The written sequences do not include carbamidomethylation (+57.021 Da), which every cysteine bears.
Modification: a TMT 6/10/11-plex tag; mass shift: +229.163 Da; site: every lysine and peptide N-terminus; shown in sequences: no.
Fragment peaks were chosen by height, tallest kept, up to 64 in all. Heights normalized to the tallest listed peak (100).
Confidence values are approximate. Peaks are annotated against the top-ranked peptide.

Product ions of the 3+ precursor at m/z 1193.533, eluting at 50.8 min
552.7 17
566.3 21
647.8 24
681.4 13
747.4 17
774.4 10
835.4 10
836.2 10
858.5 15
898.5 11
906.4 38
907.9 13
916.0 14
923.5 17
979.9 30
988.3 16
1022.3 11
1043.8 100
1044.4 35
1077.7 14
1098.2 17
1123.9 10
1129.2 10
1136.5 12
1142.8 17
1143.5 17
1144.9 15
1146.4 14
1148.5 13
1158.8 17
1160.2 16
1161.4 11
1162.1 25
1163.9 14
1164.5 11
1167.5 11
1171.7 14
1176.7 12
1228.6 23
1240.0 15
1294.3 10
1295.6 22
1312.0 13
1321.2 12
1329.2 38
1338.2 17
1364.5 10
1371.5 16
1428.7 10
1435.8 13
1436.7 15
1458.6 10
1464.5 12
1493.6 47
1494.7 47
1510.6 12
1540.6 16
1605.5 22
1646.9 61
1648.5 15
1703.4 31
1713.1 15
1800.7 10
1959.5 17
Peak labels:
835.4 → y7
906.4 → y8 +A
1295.6 → y12
1493.6 → y14 +PT
747.4 → y14++
1435.8 → y25++
923.5 → b7
566.3 → b9++ +AH
979.9 → b15++
1043.8 → b16++ +Q
1162.1 → b19-H2O++
681.4 → a5
1142.8 → b18++ or y20++
1494.7 → y14 isotope
Rank 1: AAEAHVDAHYYEQNEQPTGTCAACITGDNR (90%)
Mods: only the fixed ones | Monoisotopic mass: 3577.5789 Da | Bond coverage: 8 of 29 | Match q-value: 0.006 | Protein's organism: Homo sapiens

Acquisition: This sample is of Homo sapiens origin. Experimental condition: fraction: 5. The protease here was trypsin. Spectra from Orbitrap Fusion Lumos, fragmentation method CID. Fragments were measured at unit resolution, so match them within 0.5 m/z.